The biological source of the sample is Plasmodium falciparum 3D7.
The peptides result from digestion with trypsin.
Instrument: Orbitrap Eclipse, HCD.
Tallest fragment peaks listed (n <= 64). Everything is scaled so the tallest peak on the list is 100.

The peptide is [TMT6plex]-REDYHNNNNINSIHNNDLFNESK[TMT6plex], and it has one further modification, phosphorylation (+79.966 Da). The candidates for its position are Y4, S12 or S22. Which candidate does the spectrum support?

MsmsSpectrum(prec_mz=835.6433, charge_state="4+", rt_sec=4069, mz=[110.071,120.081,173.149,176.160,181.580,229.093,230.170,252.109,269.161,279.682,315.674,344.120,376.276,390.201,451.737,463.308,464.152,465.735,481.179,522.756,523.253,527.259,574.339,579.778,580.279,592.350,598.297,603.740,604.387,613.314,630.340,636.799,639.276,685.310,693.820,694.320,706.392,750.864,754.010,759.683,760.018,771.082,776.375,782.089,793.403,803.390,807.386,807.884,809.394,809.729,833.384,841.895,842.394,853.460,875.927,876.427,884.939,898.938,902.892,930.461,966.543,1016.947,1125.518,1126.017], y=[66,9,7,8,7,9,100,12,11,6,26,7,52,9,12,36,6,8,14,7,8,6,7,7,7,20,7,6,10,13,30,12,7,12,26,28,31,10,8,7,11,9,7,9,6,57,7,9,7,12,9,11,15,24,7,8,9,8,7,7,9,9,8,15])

The modified site is S12, giving [TMT6plex]-REDYHNNNNINS[Phospho]IHNNDLFNESK[TMT6plex]. A modification at S12 accounts for b5(2+) at 465.735, b8(2+) at 636.799 and b9(2+) at 693.820, whereas one at Y4 does not. Compatible with y2 at 463.308, y4 at 706.392 and y5 at 853.460: S12. Not compatible: S22.

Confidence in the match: 99%
Assigned peaks: 110.071 -> immonium H, 120.081 -> immonium F, 229.093 -> int. NN, 230.170 -> tag ion, 252.109 -> int. HN, 315.674 -> b3(2+), 344.120 -> int. NND, 376.276 -> y1, 463.308 -> y2, 465.735 -> b5(2+), 481.179 -> int. HNND, 522.756 -> b6(2+), 574.339 -> y3-H2O, 579.778 -> b7(2+), 580.279 -> b7(2+) iso1, 592.350 -> y3, 613.314 -> b3-NH3, 630.340 -> b3, 636.799 -> b8(2+), 685.310 -> b9-NH3(2+), 693.820 -> b9(2+), 694.320 -> b9(2+) iso1, 706.392 -> y4, 776.375 -> b4-NH3, 793.403 -> b4, 807.386 -> b11(2+), 807.884 -> b11(2+) iso1, 841.895 -> b12-H3PO4(2+), 842.394 -> b12-H3PO4(2+) iso1, 853.460 -> y5, 930.461 -> b5, 966.543 -> y6